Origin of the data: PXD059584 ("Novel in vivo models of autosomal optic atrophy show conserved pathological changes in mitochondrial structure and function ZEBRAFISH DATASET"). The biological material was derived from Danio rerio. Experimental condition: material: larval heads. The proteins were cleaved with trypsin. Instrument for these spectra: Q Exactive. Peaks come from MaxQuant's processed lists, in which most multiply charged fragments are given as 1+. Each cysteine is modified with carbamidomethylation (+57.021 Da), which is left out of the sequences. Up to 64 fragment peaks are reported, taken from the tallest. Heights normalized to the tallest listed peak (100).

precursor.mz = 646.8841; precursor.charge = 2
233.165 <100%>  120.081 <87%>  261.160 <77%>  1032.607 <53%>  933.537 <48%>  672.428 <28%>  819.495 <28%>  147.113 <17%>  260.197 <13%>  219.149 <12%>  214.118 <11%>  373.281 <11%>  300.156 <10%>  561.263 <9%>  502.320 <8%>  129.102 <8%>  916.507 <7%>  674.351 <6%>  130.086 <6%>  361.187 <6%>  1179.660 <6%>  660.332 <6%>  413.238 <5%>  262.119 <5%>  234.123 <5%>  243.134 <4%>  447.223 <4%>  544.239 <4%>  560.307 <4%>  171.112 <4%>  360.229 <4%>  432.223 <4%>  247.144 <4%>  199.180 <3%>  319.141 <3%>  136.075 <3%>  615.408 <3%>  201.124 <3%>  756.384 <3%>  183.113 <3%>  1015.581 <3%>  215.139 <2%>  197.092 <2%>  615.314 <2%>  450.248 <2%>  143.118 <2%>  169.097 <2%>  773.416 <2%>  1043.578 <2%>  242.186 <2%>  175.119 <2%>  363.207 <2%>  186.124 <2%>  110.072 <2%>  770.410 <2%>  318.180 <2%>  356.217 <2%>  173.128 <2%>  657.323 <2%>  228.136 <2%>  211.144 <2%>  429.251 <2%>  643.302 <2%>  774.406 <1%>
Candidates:
1. LFVNFGLEILK | 99%
Modified residues: none; Elemental formula: C64H101N13O15; Monoisotopic mass: 1291.7540 Da; Matched intensity: 88%; Protein: Transaldolase (taldo1, Q6P6Y0)
Assigned peaks: 147.11 -> y1 | 260.20 -> y2 | 373.28 -> y3 | 502.32 -> y4 | 615.41 -> y5 | 672.43 -> y6 | 819.50 -> y7 | 933.54 -> y8 | 1032.61 -> y9 | 261.16 -> b2 | 360.23 -> b3 | 129.10 -> y1-H2O | 130.09 -> y1-NH3 | 242.19 -> y2-H2O | 916.51 -> y8-NH3 | 1015.58 -> y9-NH3 | 233.17 -> a2 | 143.12 -> int. GL-CO | 171.11 -> int. GL | 186.12 -> int. VN-CO | 214.12 -> int. VN | 215.14 -> int. LE-CO | 219.15 -> int. FV-CO | 234.12 -> int. NF-CO | 243.13 -> int. LE | 247.14 -> int. FV | 262.12 -> int. NF | 300.16 -> int. GLE | 318.18 -> int. FGL | 319.14 -> int. NFG | 356.22 -> int. LEI | 361.19 -> int. FVN | 413.24 -> int. GLEI | 432.22 -> int. NFGL | 447.22 -> int. FGLE | 120.08 -> imm(F)